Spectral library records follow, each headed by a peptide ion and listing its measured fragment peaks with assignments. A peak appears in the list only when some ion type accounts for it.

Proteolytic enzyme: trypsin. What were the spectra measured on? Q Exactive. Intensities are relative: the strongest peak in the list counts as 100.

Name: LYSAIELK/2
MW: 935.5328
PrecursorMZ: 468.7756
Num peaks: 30
102.056 2 imm. E
129.103 28 y1-H2O
130.087 11 y1-NH3
136.076 100 imm. Y
141.066 1 internal SA-H2O
147.113 19 y1
157.134 5 internal AI-CO
159.077 11 internal SA
185.129 5 internal AI
215.140 6 internal IE-CO
223.108 11 internal YS-CO
233.092 3 internal YS-H2O
242.187 1 y2-H2O
243.134 13 internal IE
249.160 30 a2
251.103 4 internal YS
254.150 2 internal SAI-H2O
260.198 19 y2
272.162 11 internal SAI
277.156 3 b2
304.130 7 internal YSA-H2O
314.172 4 internal AIE
322.143 1 internal YSA
371.229 12 y3-H2O
389.244 5 y3
401.205 14 internal SAIE
502.324 4 y4
573.364 2 y5
660.395 21 y6
823.458 4 y7
How sure: 99%

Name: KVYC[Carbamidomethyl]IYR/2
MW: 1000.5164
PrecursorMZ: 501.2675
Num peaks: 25
101.108 9 a1
112.087 3 imm. R-NH3
133.043 9 imm. C(cam)
136.076 28 imm. Y
158.092 7 y1-NH3
175.119 36 y1
200.177 4 a2
210.161 5 b2-H2O
211.145 3 b2-NH3
228.171 3 b2
246.127 10 internal C[Carbamidomethyl]I-CO
274.122 8 internal C[Carbamidomethyl]I
277.154 2 internal IY
296.107 2 internal YC[Carbamidomethyl]-CO
321.157 19 y2-NH3
324.102 32 internal YC[Carbamidomethyl]
338.184 7 y2
423.172 12 internal VYC[Carbamidomethyl]
434.241 4 y3-NH3
437.186 11 internal YC[Carbamidomethyl]I
451.267 8 y3
594.272 3 y4-NH3
611.297 26 y4
774.363 100 y5
873.432 71 y6
How sure: 99%

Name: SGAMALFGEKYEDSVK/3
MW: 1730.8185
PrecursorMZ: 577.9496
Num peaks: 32
101.070 5 internal GA-CO
117.066 20 a2
120.081 100 imm. F
129.066 2 internal GA
129.103 37 y1-H2O
130.087 19 y1-NH3
136.076 7 imm. Y
145.061 53 b2
147.113 22 y1
157.134 9 internal AL-CO
175.090 14 internal AM-CO
177.102 4 internal FG-CO
185.129 6 internal AL
198.087 3 b3-H2O
203.085 34 internal AM
205.098 2 internal FG
216.099 23 b3
233.165 7 internal LF-CO
246.182 4 y2
260.109 5 internal GAM
261.158 4 internal LF
274.122 9 internal AMA
333.214 7 y3
389.219 7 internal ALFG
448.240 5 y4
462.236 4 internal FGEK
740.345 14 y6
868.441 5 y7
1054.508 20 y9
1201.586 25 y10
1314.653 6 y11
1385.688 10 y12
How sure: 99%

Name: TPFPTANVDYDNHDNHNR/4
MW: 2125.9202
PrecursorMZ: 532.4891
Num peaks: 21
110.072 79 imm. H
112.087 17 imm. R-NH3
120.081 61 imm. F
136.076 100 imm. Y
171.112 57 a2
175.119 19 y1
181.097 20 b2-H2O
199.108 19 b2
217.133 10 internal PF-CO
245.128 10 internal PF
251.103 11 internal DY-CO
279.096 11 internal DY
346.176 40 b3
396.679 49 y6^2
426.221 11 y3
453.702 18 y7^2
540.262 36 y4
584.231 13 y9-NH3^2
641.751 17 y10-NH3^2
655.286 48 y5
1184.487 52 y9
How sure: 99%